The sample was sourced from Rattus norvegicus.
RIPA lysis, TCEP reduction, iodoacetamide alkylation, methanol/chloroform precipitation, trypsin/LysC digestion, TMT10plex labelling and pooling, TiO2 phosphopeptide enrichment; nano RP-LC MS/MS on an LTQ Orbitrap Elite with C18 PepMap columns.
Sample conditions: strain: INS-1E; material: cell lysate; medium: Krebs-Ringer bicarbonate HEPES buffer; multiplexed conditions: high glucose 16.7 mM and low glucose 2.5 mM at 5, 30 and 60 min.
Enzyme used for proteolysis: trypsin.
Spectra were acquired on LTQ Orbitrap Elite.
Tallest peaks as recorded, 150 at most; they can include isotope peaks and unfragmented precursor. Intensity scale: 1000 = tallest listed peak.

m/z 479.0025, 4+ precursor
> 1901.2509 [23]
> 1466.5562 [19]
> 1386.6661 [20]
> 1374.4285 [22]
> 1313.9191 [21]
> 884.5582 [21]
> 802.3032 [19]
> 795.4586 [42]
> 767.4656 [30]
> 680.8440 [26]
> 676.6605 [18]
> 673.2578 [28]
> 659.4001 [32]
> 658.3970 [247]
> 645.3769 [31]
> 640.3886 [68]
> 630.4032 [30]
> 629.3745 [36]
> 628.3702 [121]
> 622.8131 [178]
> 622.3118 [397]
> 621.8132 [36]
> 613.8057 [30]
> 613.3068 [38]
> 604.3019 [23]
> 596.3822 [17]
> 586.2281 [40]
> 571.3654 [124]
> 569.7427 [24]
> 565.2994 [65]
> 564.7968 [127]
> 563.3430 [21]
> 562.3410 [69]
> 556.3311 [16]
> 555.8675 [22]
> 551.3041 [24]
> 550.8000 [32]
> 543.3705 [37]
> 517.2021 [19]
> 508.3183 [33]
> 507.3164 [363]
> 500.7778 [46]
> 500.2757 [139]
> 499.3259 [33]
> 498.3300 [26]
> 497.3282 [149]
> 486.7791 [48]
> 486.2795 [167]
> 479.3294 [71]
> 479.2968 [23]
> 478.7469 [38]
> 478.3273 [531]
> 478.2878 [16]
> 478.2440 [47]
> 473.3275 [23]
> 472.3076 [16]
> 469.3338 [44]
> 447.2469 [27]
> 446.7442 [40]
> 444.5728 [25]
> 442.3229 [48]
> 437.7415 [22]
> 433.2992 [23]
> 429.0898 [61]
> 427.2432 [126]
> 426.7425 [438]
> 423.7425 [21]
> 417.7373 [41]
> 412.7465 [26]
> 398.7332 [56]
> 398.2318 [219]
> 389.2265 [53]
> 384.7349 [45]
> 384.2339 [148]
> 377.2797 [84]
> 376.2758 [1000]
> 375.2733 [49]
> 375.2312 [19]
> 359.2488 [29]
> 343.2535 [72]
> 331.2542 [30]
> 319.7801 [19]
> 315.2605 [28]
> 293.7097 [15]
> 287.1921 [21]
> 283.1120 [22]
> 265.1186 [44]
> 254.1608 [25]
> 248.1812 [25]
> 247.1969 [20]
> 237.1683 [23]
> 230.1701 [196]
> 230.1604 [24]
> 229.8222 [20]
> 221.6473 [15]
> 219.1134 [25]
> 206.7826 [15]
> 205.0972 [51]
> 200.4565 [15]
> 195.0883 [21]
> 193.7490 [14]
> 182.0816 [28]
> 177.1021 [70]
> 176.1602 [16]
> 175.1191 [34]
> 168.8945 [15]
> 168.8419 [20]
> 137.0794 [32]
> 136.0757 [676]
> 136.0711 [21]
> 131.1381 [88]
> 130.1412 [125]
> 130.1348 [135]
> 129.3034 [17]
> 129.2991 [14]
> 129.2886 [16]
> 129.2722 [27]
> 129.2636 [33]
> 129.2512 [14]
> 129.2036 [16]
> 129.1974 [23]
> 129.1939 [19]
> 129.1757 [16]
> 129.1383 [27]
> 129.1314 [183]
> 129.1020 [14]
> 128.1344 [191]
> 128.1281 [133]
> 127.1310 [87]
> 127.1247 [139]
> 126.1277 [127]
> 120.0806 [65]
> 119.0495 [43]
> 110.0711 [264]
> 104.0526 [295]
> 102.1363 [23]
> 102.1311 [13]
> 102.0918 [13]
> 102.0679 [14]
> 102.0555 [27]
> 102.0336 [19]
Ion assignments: 376.2758 y(1) +K[TMT6plex] | 507.3164 y(2) +M | 254.1608 y(2)++ | 343.2535 b(1) +[TMT6plex]-L | 442.3229 b(2) +V | 571.3654 b(3) +E | 658.3970 b(4) +S | 795.4586 b(5) +H | 398.2318 b(5)++ | 426.7425 b(6)++ +G | 500.2757 b(7)++ +F | 564.7968 b(8)++ +E | 622.3118 b(9)++ +D | 359.2488 y(1)-NH3 | 640.3886 b(4)-H2O | 389.2265 b(5)-H2O++ | 417.7373 b(6)-H2O++ | 613.3068 b(9)-H2O++ | 315.2605 a(1) | 543.3705 a(3) | 630.4032 a(4) | 767.4656 a(5) | 177.1021 internal-GF-CO | 195.0883 internal-HG | 205.0972 internal-GF | 102.0555 imm(E) | 104.0526 imm(M) | 110.0711 imm(H) | 120.0806 imm(F) | 136.0757 imm(Y) | 230.1701 whole tag | 126.1277 reporter | 127.1247 reporter | 127.1310 reporter | 128.1281 reporter | 128.1344 reporter | 129.1314 reporter | 129.1383 reporter | 130.1348 reporter | 130.1412 reporter | 131.1381 reporter | 137.0794 imm(Y) 13C | 377.2797 y(1) 13C | 398.7332 b(5)++ 13C | 427.2432 b(6)++ 13C | 500.7778 b(7)++ 13C | 508.3183 y(2) 13C | 565.2994 b(8)++ 13C | 613.8057 b(9)-H2O++ 13C | 622.8131 b(9)++ 13C | 659.4001 b(4) 13C
Matches:
1. [TMT6plex]-LVESHGFEDYMK[TMT6plex] [0.99]
Elemental formula: C81[13C]8H135N17[15N]2O25S | Mass error: +0.1 ppm | Explained intensity: 69% | Bonds covered: 11 of 11 | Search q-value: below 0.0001 | From protein: Fatty acid-binding protein 5 (Fabp5, P55053) | Location: 13-24 | Protein's organism: Rattus norvegicus | Neutral mass: 1911.981 Da